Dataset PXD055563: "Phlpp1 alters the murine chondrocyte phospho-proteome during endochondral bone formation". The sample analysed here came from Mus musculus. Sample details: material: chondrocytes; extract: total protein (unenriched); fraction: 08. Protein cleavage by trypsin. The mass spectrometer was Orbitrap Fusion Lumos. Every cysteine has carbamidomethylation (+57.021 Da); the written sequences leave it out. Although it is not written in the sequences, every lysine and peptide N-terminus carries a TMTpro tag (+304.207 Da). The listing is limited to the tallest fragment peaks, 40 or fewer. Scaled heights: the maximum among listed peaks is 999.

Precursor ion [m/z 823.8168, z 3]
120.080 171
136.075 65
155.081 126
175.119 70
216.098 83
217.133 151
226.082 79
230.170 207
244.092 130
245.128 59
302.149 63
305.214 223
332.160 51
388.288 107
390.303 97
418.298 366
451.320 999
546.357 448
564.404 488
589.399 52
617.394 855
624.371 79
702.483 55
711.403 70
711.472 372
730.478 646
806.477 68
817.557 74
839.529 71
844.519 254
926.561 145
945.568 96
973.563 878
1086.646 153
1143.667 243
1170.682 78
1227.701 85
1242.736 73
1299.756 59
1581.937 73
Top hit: IQAINEIGVGPFSQFIK
Chance of being right: 99%
Modifications: only the fixed ones | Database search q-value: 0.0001 | From protein: Fibronectin type III domain-containing protein 3B (Fndc3b, Q6NWW9) | Organism: Mus musculus | Neutral mass: 2468.429 Da
Peaks accounted for:
451.320 y1 +K
564.404 y2 +I
711.472 y3 +F
839.529 y4 +Q
926.561 y5 +S
1170.682 y7 +PF
1227.701 y8 +G
418.298 b1 +I
546.357 b2 +Q
617.394 b3 +A
730.478 b4 +I
844.519 b5 +N
973.563 b6 +E
1086.646 b7 +I
1143.667 b8 +G
1242.736 b9 +V
1299.756 b10 +G
390.303 a1
589.399 a3
702.483 a4
945.568 a6
155.081 int(GP)
216.098 int(SQ)
217.133 int(PF-CO)
226.082 int(NE-H2O)
244.092 int(NE)
245.128 int(PF)
302.149 int(GPF)
332.160 int(PFS)
120.080 immonium F
305.214 intact tag